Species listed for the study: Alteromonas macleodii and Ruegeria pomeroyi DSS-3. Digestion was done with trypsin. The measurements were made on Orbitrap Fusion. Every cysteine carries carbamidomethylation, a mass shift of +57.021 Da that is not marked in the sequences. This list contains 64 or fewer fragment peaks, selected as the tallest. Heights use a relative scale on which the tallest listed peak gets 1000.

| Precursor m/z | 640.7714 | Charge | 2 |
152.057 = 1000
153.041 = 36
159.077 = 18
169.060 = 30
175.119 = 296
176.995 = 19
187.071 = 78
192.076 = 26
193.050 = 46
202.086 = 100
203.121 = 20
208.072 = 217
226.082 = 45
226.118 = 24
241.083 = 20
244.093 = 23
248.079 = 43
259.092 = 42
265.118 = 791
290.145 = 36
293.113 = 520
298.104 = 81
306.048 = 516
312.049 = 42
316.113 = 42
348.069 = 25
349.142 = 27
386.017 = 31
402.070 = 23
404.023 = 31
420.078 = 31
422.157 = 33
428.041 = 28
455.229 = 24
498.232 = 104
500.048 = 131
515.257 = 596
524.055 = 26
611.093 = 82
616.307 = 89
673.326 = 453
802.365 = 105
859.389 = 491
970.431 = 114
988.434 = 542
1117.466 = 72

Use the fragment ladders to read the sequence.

Precursor at m/z 640.7714 and 2+, hence neutral mass 1279.528 Da.

y series, reading in from the C-terminus, initial value water plus a proton (19.018):
y1 175.119: +156.101 = R
y2 290.145: +115.026 = D
y4 515.257: +225.112 = a gap that fits P + Q (order open)
y5 616.307: +101.050 = T
y6 673.326: +57.019 = G
y7 802.365: +129.039 = E
y8 859.389: +57.024 = G
y9 988.434: +129.045 = E
y10 1117.466: +129.032 = E
From the last y ion up to MH+: 163.07 = Y

b ladder, starting at 1.007 for a proton, read from the N-terminus:
b2 293.113: +292.106 = a gap that fits E + Y (order open)
b3 422.157: +129.044 = E

Putting the steps together: YEEGEGT<225.112>DR. This is not a full sequence.

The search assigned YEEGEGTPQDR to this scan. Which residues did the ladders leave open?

The gap of 225.112 is PQ, calculated 225.111.
Whole peptide: calculated 1279.532 Da, measured 1279.528.

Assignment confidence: 99%
Ion assignments: {"internal GT": 159.077, "internal EG-H2O": 169.060, "y1": 175.119, "internal EG": 187.071, "internal PQ": 226.118, "internal EE-H2O": 241.083, "internal QD": 244.093, "internal EE": 259.092, "a2": 265.118, "y2": 290.145, "b2": 293.113, "internal EEG-H2O": 298.104, "internal EEG": 316.113, "b3": 422.157, "y4-NH3": 498.232, "y4": 515.257, "y5": 616.307, "y6": 673.326, "y7": 802.365, "y8": 859.389, "y9-H2O": 970.431, "y9": 988.434, "y10": 1117.466}